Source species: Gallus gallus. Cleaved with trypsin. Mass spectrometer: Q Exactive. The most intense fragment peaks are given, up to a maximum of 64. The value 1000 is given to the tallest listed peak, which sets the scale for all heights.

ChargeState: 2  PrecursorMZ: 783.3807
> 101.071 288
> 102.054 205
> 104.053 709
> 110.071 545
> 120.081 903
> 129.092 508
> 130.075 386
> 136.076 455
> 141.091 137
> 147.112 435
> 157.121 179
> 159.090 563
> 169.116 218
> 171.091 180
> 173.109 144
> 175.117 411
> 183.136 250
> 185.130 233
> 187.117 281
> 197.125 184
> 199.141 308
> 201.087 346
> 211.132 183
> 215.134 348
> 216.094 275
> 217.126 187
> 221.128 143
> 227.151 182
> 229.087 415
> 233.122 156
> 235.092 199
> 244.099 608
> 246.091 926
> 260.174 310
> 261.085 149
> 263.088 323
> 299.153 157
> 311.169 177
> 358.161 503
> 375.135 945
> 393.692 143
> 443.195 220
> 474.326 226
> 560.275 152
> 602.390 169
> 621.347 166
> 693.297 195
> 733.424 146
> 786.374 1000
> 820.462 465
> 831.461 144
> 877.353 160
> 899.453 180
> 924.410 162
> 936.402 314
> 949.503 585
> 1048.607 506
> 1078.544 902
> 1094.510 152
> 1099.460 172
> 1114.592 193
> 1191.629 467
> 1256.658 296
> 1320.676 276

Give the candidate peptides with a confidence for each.
MNELEESMQTLLK [very strong, 99%]

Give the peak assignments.
mz,ion
375.135,b(3)
246.091,b(2)
1078.544,y(9)
104.053,imm(M)
949.503,y(8)
1191.629,y(10)
820.462,y(7)
147.112,y(1)
101.071,imm(Q)
1320.676,y(11)
474.326,y(4)
102.054,imm(E)
602.390,y(5)
733.424,y(6)

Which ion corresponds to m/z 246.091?
The signal at m/z 246.091 is annotated b(2): the first 2 residues (MN), charge 1+.

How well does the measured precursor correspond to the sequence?
theoretical_mz=783.3811; error=-0.5 ppm.

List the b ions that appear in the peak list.
b2 and b3.